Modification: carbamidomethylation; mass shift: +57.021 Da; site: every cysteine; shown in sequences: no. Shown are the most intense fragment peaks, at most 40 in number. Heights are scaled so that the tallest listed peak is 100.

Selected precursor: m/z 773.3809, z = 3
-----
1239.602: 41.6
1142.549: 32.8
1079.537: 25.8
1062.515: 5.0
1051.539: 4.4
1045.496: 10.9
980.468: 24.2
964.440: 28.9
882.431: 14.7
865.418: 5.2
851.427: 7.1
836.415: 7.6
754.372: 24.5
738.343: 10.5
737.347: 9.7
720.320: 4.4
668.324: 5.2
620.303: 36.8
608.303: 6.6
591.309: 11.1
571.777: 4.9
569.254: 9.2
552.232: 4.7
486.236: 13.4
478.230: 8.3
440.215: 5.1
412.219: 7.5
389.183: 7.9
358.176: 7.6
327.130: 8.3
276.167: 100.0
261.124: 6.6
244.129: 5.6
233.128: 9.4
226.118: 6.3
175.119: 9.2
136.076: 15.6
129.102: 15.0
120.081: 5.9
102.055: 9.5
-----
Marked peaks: 175.119 = y1 +R; 276.167 = y2 +T; 478.230 = y4 +SD; 591.309 = y5 +L; 754.372 = y6 +Y; 882.431 = y7 +Q; 1045.496 = y8 +Y; 1142.549 = y9 +P; 571.777 = y9++; 1239.602 = y10 +P; 620.303 = y10++; 244.129 = b2 +DK; 412.219 = b4 +PA; 738.343 = b7 +PDN; 851.427 = b8 +L; 980.468 = b9 +E; 1079.537 = b10 +V; 737.347 = y6-NH3; 226.118 = b2-H2O; 1062.515 = b10-NH3; 1051.539 = a10; 233.128 = int(PY-CO); 261.124 = int(PY); 327.130 = int(PDN); 358.176 = int(PPY); 389.183 = int(PYQ); 440.215 = int(PDNL); 486.236 = int(PPYQ); 569.254 = int(PDNLE); 608.303 = int(PAPDNL); 668.324 = int(PDNLEV); 102.055 = immonium E; 136.076 = immonium Y
Sequences that fit:
- DKPAPDNLEVPPYQYLSDTR 99%
PTMs: none
Chemical formula: C103H156N26O35
Theoretical neutral mass: 2317.1226 Da
Share of listed intensity explained: 88%
Species: Bordetella bronchiseptica
Precursor neutral mass: 2317.121 Da
Residues the ladder does not order: D1-K2, P3-A4, P5-N7, S17-D18

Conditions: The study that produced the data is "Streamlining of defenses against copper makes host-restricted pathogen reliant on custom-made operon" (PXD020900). The sample was taken from Bordetella bronchiseptica. Sample conditions: material: cells; medium: Stainer-Scholte medium. enzyme=trypsin. For these measurements the instrument was Q Exactive.